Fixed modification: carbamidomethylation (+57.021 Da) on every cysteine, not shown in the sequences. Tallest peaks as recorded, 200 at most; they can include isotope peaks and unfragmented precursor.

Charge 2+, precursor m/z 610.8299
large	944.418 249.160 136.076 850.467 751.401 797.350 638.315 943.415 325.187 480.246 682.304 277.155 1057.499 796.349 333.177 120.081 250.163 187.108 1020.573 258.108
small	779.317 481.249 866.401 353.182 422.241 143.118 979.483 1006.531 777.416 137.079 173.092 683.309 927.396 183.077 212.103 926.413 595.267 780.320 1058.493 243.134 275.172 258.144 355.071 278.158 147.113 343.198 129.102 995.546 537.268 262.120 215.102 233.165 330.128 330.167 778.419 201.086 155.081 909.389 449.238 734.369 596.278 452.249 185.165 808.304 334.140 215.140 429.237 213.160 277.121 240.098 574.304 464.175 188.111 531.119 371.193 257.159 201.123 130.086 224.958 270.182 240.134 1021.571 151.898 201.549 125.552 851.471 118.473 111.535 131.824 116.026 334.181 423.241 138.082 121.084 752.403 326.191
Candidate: EAGIVLTDFQK [almost certain, 99%]
PTMs: none | Elemental formula: C55H89N13O18 | Monoisotopic mass: 1219.6449 Da | Precursor error: +0.3 ppm | Explained intensity: 28% | Cleavages seen: 9 of 10 | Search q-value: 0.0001 | From protein: NH(3)-dependent NAD(+) synthetase (nadE, P65506) | Neutral mass: 1219.645 Da | Order not fixed by the main ion series: E1-A2
Assignments:
ion	m/z
y1+ +K	147.113
y2+ +Q	275.172
y3+ +F	422.241
y4+ +D	537.268
y5+ +T	638.315
y6+ +L	751.401
y7+ +V	850.467
y9+ +GI	1020.573
b2+ +EA	201.086
b3+ +G	258.108
b4+ +I	371.193
y1-H2O+	129.102
y1-NH3+	130.086
y2-H2O+	257.159
y2-NH3+	258.144
y6-NH3+	734.369
b2-H2O+	183.077
b3-H2O+	240.098
b4-H2O+	353.182
b5-H2O+	452.249
a2+	173.092
a4+	343.198
int(GIV)	270.182
int(LTD)	330.167
int(VLTD)	429.237
imm F	120.081
imm F iso1	121.084
y3+ iso1	423.241
y6+ iso1	752.403
y7+ iso1	851.471
y9+ iso1	1021.571
Looks chimeric with: YLFNSDFGEK (2+, m/z 610.29): b2+ 277.155, y3+ 333.177, y4+ 480.246, y6+ 682.304, y7+ 796.349, y8+ 943.415, b8+ 944.418

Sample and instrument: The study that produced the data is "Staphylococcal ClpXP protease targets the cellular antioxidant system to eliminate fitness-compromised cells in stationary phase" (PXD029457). The sample was taken from Staphylococcus aureus. Digestion enzyme: trypsin. The instrument in this experiment was Orbitrap Fusion Lumos.